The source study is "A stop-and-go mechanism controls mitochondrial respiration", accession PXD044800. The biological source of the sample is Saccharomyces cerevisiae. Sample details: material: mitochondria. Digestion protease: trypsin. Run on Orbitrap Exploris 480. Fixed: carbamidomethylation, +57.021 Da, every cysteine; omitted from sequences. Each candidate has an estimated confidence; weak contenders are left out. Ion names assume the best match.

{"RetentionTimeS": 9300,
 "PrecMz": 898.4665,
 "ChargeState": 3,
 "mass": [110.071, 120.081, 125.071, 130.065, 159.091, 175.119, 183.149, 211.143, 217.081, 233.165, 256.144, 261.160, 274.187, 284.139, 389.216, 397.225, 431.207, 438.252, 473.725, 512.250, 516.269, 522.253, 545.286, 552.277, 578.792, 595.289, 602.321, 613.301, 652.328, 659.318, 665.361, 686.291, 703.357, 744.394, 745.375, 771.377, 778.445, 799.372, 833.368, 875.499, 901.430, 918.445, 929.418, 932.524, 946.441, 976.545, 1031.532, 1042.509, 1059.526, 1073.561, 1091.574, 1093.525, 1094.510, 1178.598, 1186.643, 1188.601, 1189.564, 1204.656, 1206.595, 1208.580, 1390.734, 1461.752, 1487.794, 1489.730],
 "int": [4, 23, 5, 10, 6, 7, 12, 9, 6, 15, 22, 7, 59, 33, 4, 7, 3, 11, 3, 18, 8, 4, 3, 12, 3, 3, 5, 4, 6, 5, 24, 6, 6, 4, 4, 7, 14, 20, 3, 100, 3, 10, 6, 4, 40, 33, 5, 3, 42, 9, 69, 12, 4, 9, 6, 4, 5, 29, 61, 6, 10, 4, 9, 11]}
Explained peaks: 175.119 (y1); 274.187 (y2); 389.216 (y3); 552.277 (y4); 665.361 (y5); 778.445 (y6); 875.499 (y7); 438.252 (y7²⁺); 976.545 (y8); 1091.574 (y9); 1204.656 (y10); 1390.734 (y11); 1487.794 (y12); 744.394 (y12²⁺); 261.160 (b2); 799.372 (b7); 946.441 (b8); 473.725 (b8²⁺); 1059.526 (b9); 1206.595 (b10); 652.328 (b11²⁺); 1489.730 (b12); 1073.561 (y9-H2O); 1186.643 (y10-H2O); 929.418 (b8-NH3); 1189.564 (b10-NH3); 595.289 (b10-NH3²⁺); 901.430 (b15-NH3²⁺); 233.165 (a2); 771.377 (a7); 918.445 (a8); 1031.532 (a9); 1178.598 (a10); 183.149 (internal-PI-CO); 211.143 (internal-PI); 217.081 (internal-DT); 256.144 (internal-PW-CO); 284.139 (internal-PW); 397.225 (internal-PWL); 431.207 (internal-FPW); 512.250 (internal-PWLD); 545.286 (internal-HFIF); 602.321 (internal-PIIYD); 613.301 (internal-PWLDT); 110.071 (imm(H)); 120.081 (imm(F)); 159.091 (imm(W))
Plausible peptides: {"IFNEGTHFIFPWLDTPIIYDVR": "99%"}
Modifications: none
Precursor error: +3.2 ppm
Share of listed intensity explained: 90%
Backbone bonds with an ion: 16 of 21
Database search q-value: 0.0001
Protein's organism: Saccharomyces cerevisiae
Precursor neutral mass: 2692.378 Da